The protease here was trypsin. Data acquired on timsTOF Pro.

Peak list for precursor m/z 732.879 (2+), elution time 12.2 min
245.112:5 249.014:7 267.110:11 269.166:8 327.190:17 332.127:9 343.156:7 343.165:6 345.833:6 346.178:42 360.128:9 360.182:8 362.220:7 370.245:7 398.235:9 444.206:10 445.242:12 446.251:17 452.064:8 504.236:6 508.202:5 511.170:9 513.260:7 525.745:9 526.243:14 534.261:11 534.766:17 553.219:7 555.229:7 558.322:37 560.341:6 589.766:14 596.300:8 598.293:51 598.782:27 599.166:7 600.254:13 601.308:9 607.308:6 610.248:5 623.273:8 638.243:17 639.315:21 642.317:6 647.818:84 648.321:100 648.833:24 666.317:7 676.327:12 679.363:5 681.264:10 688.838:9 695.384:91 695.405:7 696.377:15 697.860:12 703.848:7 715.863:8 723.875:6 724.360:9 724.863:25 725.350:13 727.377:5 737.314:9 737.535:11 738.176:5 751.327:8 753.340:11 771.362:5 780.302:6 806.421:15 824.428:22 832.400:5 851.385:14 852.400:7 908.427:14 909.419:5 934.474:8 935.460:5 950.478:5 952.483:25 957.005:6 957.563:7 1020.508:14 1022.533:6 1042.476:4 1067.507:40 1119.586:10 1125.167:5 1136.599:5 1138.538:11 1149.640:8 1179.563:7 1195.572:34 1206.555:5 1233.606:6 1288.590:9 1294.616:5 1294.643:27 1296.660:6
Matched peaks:
y3+: 346.178
y4+: 445.242
y5+: 558.322
y6+: 695.405
y7+: 824.428
y8+: 952.483
y9+: 1067.507
y9++: 534.261
y10+: 1138.538
y11+: 1195.572
y11++: 598.293
y12+: 1294.643
y12++: 647.818
b5+: 398.235
b6+: 513.260
b10+: 1020.508
b11+: 1119.586
b12+: 1233.606
y7-H2O+: 806.421
y8-H2O+: 934.474
y8-NH3+: 935.460
y9-NH3++: 525.745
y11-NH3++: 589.766
y12-NH3++: 639.315
y13-NH3++: 688.838
b8-NH3+: 753.340
parent-H2O++: 723.875
parent-NH3++: 724.360
internal VGAD: 343.156
y12++ isotope: 648.321
Likeliest peptide: AVVGADQEHLVNGR (high, 99%)
Mods: none; Formula: C61H101N21O21; Calculated monoisotopic mass: 1463.7481 Da; Share of listed intensity explained: 48%; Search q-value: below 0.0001; Termini: one end was not made by the enzyme